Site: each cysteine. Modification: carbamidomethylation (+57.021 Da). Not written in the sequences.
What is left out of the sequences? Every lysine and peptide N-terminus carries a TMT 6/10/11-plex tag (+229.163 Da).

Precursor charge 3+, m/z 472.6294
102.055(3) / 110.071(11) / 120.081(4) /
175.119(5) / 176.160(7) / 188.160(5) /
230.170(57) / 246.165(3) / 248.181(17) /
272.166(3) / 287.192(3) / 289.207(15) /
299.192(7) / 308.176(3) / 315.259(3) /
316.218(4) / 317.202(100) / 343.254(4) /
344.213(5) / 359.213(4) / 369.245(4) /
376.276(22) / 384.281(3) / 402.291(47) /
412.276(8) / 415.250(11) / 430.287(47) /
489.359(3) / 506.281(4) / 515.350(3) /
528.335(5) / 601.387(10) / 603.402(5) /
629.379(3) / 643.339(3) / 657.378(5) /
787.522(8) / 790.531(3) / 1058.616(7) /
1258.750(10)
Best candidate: NALENIRK [0.90]
Modified residues: only the fixed ones; Molecular formula: C56[13C]8H112N16[15N]2O17; Calculated monoisotopic mass: 1414.8662 Da; Intensity explained: 25%; From protein: Lambda-crystallin homolog (CRYL1, Q9Y2S2); Protein positions: 44-51; Protein's organism: Homo sapiens; Order taken from the database: N5-R7
Fragment ions: immonium E (102.055), cleaved tag (230.170), a1 (316.218), b1 (344.213), y1 (376.276), b2 (415.250), y2-NH3 (515.350), b3 (528.335), a4 (629.379), b4 (657.378)

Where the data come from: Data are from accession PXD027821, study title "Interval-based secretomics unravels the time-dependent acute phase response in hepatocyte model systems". The sample under study is from Homo sapiens. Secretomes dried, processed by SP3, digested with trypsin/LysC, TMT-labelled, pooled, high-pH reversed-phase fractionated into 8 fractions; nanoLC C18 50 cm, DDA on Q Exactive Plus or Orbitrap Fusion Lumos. Proteolysis: trypsin.